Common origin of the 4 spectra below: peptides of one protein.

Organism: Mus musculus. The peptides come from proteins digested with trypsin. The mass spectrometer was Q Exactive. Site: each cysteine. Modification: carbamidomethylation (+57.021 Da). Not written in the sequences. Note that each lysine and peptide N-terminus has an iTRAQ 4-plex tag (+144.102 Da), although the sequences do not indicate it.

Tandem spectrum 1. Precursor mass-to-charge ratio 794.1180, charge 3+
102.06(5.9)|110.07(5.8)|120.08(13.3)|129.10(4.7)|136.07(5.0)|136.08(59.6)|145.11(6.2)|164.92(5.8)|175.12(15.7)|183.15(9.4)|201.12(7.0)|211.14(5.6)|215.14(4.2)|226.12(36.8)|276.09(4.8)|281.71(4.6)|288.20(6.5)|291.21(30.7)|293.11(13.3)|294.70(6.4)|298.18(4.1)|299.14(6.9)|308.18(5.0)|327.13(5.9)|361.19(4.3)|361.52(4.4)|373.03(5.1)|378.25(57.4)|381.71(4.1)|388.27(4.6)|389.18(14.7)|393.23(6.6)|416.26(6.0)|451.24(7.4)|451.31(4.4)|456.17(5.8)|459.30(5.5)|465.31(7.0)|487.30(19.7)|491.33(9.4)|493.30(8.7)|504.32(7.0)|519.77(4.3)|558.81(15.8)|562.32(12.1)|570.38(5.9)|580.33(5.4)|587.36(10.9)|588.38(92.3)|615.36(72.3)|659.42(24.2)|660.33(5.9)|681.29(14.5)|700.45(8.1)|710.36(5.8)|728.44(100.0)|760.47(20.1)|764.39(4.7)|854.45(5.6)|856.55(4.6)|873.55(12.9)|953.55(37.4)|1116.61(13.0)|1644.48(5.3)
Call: TLGAQLPQYYEVLTAPISK
Probability: 0.99
Peak annotations:
* 102.06 = immonium E
* 136.08 = immonium Y
* 145.11 = tag ion
* 183.15 = int LP-CO
* 201.12 = int IS
* 211.14 = int LP
* 215.14 = int LT
* 226.12 = int PQ
* 291.21 = y1
* 293.11 = int YE
* 294.70 = y4^2
* 298.18 = int PIS
* 299.14 = int YY-CO
* 327.13 = int YY
* 378.25 = y2
* 388.27 = a3
* 389.18 = int PQY
* 416.26 = b3
* 456.17 = int YYE
* 459.30 = a4
* 487.30 = b4
* 491.33 = y3
* 570.38 = y4-H2O
* 587.36 = a5
* 588.38 = y4
* 615.36 = b5
* 659.42 = y5
* 681.29 = int PQYYE
* 700.45 = a6
* 728.44 = b6
* 760.47 = y6
* 873.55 = y7
* 953.55 = b8
* 1116.61 = b9

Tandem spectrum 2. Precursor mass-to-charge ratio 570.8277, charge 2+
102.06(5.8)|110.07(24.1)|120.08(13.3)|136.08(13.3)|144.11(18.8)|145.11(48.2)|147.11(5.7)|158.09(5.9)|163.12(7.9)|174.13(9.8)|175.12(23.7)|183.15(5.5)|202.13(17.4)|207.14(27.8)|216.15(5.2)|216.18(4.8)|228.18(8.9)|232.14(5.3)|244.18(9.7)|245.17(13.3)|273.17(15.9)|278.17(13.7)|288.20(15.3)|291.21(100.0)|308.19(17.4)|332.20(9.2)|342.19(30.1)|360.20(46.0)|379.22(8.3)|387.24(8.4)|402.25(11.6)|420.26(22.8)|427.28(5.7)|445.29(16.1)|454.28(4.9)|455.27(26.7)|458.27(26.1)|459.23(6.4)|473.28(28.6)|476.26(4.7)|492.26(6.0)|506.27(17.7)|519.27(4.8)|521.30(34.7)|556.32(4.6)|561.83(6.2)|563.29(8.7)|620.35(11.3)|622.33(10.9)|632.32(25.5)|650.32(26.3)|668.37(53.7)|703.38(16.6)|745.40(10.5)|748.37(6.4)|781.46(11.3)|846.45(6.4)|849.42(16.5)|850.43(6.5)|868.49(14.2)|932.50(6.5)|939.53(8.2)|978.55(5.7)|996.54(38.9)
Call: GASIFTEK
Probability: 0.99
Peak annotations:
* 102.06 = immonium E
* 120.08 = immonium F
* 145.11 = tag ion
* 174.13 = a1
* 202.13 = b1
* 245.17 = a2
* 273.17 = b2
* 291.21 = y1
* 332.20 = a3
* 342.19 = b3-H2O
* 360.20 = b3
* 402.25 = y2-H2O
* 420.26 = y2
* 445.29 = a4
* 455.27 = b4-H2O
* 473.28 = b4
* 521.30 = y3
* 620.35 = b5
* 668.37 = y4
* 781.46 = y5
* 868.49 = y6
* 939.53 = y7

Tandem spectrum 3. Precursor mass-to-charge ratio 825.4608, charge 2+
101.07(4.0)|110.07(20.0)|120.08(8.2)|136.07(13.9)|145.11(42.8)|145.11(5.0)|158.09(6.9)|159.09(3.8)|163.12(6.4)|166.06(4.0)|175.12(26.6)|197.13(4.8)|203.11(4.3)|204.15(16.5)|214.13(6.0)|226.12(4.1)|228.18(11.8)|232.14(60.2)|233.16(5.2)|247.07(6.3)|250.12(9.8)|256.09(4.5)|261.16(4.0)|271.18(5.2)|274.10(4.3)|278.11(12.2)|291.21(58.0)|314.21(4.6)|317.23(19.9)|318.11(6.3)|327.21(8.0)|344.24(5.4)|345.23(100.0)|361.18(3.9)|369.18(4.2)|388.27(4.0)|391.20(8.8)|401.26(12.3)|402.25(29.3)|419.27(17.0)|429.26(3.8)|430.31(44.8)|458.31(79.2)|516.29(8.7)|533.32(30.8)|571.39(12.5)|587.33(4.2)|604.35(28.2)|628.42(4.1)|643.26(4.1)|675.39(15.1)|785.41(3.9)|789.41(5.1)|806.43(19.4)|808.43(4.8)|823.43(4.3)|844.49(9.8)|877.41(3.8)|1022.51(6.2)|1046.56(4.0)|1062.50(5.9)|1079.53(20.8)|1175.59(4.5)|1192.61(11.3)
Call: SLLLGTDMAANQK
Probability: 0.99
Peak annotations:
* 101.07 = immonium Q
* 145.11 = tag ion
* 204.15 = a1
* 232.14 = b1
* 247.07 = int DM
* 256.09 = int GTD-H2O
* 274.10 = int GTD
* 291.21 = y1
* 317.23 = a2
* 318.11 = int DMA
* 327.21 = b2-H2O
* 345.23 = b2
* 401.26 = y2-H2O
* 402.25 = y2-NH3
* 419.27 = y2
* 430.31 = a3
* 458.31 = b3
* 516.29 = y3-NH3
* 533.32 = y3
* 571.39 = b4
* 587.33 = y4-NH3
* 604.35 = y4
* 628.42 = b5
* 675.39 = y5
* 789.41 = y6-NH3
* 806.43 = y6
* 844.49 = b7
* 1022.51 = y8
* 1046.56 = b9
* 1062.50 = y9-NH3
* 1079.53 = y9
* 1175.59 = y10-NH3
* 1192.61 = y10

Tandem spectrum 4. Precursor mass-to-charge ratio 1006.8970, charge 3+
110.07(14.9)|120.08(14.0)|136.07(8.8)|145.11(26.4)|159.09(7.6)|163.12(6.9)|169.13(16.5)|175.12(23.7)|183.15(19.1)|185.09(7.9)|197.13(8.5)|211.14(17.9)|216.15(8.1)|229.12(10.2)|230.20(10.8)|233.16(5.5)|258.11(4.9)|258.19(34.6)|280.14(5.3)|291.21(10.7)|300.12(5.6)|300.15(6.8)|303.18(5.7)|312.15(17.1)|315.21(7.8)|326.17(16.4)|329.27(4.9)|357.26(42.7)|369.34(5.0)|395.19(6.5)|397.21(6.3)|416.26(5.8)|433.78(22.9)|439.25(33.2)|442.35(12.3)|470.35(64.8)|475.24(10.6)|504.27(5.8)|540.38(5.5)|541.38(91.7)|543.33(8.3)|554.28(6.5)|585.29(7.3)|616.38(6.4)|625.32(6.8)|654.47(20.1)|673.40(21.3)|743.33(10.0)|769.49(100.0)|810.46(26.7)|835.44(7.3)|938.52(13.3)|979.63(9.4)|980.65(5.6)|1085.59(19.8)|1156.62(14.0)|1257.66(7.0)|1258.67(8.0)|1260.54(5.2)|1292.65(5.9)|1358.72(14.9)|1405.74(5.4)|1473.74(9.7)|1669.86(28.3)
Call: LVLAIDPLLDAAPVDTTAFQHGSLLQR
Probability: 0.99
Peak annotations:
* 110.07 = immonium H
* 120.08 = immonium F
* 145.11 = tag ion
* 169.13 = int PV-CO
* 175.12 = y1
* 183.15 = int PL-CO
* 197.13 = int PV
* 211.14 = int PL
* 229.12 = int ID
* 230.20 = a1
* 258.11 = int DAA
* 258.19 = b1
* 300.15 = int AID
* 303.18 = y2
* 312.15 = int PVD
* 326.17 = int IDP
* 329.27 = a2
* 357.26 = b2
* 397.21 = int AIDP
* 416.26 = y3
* 439.25 = int IDPL
* 442.35 = a3
* 470.35 = b3
* 541.38 = b4
* 585.29 = int PVDTTA
* 616.38 = y5
* 654.47 = b5
* 673.40 = y6
* 769.49 = b6
* 810.46 = y7
* 835.44 = y15^2
* 938.52 = y8
* 979.63 = b8
* 1085.59 = y9
* 1156.62 = y10
* 1257.66 = y11
* 1258.67 = y11 iso1
* 1358.72 = y12
* 1473.74 = y13
* 1669.86 = y15

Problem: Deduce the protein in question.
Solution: Pyridine nucleotide-disulfide oxidoreductase domain-containing protein 2 (Pyroxd2, Q3U4I7).

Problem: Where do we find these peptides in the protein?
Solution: SLLLGTDMAANQK (134-146), LVLAIDPLLDAAPVDTTAFQHGSLLQR (169-195), TLGAQLPQYYEVLTAPISK (211-229), GASIFTEK (302-309).

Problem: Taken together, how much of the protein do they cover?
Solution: 12% of the sequence (67 out of 581 residues).